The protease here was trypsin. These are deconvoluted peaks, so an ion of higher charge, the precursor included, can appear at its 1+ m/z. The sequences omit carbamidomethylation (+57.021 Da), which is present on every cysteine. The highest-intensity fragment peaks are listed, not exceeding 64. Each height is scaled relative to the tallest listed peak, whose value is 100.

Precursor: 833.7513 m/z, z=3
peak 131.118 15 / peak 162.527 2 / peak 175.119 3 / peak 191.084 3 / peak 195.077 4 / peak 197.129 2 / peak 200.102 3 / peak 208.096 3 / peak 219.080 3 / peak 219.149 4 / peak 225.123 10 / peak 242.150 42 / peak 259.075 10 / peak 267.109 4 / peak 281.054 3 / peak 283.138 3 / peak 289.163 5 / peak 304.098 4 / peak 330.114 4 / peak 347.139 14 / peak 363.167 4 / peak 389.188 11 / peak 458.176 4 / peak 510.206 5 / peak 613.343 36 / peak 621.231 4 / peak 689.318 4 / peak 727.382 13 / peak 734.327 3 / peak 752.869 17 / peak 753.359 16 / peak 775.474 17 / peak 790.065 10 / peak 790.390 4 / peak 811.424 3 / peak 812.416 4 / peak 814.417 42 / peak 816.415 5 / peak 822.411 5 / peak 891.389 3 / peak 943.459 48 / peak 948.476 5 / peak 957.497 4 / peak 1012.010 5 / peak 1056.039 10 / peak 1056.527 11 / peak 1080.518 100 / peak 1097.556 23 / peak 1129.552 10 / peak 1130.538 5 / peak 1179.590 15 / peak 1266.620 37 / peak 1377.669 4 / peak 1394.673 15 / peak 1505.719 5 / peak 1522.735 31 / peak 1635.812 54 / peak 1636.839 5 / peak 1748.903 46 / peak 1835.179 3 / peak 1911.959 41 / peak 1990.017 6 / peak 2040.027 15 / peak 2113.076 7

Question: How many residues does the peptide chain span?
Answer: Residues: 22.

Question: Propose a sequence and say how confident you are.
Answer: IQM(+15.99)AQYLLQQSVHESNPNLGGR
Match probability: 99%

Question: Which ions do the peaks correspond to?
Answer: 1080.518 y10; 1635.812 y15; 943.459 y9; 1748.903 y16; 814.417 y8; 242.150 b2; 1911.959 y17; 1266.620 y12; 613.343 y6; 1522.735 y14; 1097.556 y20-CH4SO++; 752.869 y14-H2O++; 753.359 y14-NH3++; 1179.590 y11; 1394.673 y13; 2040.027 y18; 347.139 internal QM(+15.99)A; 727.382 y7; 389.188 b3; 225.123 b2-NH3; 1129.552 y20++; 1056.039 y19++; 1505.719 y14-NH3; 1012.010 y18-NH3++; 289.163 y3; 363.167 internal AQY; 812.416 precursor-CH4SO+++; 267.109 internal HE; 200.102 internal AQ; 175.119 y1; 191.084 internal M(+15.99)A-CO; 219.080 internal M(+15.99)A

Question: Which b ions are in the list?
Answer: b2 and b3.

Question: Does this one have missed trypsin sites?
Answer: None were missed.